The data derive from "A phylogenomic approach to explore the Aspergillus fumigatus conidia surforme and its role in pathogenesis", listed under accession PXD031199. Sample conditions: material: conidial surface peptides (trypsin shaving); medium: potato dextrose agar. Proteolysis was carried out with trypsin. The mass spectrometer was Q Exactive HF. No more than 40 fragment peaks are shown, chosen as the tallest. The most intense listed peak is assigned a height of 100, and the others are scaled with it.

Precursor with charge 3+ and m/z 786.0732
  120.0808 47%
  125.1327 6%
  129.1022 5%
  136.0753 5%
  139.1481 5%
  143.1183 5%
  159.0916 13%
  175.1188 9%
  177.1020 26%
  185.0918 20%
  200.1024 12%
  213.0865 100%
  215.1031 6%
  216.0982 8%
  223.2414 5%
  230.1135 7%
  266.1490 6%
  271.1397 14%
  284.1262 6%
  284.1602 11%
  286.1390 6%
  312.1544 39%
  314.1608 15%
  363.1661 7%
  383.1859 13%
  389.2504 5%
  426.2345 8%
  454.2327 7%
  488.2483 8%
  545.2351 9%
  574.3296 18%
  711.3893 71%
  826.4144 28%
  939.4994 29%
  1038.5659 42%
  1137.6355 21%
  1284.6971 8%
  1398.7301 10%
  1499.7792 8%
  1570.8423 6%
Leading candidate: GFPDVAAQATNFVVIDHGQTLR (99%)
Modifications: none | Chemical formula: C105H162N30O32 | Calculated mass: 2355.1971 Da | Precursor mass error: +0.3 ppm | Matched intensity: 79% | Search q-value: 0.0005 | Measured neutral mass: 2355.198 Da | Order taken from the database: G1-Q8, A9-N11, G18-Q19, T20-L21
Interpreted peaks: 120.0808 [immonium F] | 175.1188 [y1] | 177.1020 [a2] | 185.0918 [internal-PD-CO] | 200.1024 [internal-AQ] | 213.0865 [internal-PD] | 215.1031 [internal-DV] | 216.0982 [internal-TN] | 230.1135 [internal-QT] | 271.1397 [internal-AAQ] | 286.1390 [internal-DVA] | 312.1544 [internal-PDV] | 363.1661 [internal-TNF] | 389.2504 [y3] | 574.3296 [y5] | 711.3893 [y6] | 826.4144 [y7] | 939.4994 [y8] | 1038.5659 [y9] | 1137.6355 [y10] | 1284.6971 [y11] | 1570.8423 [y14]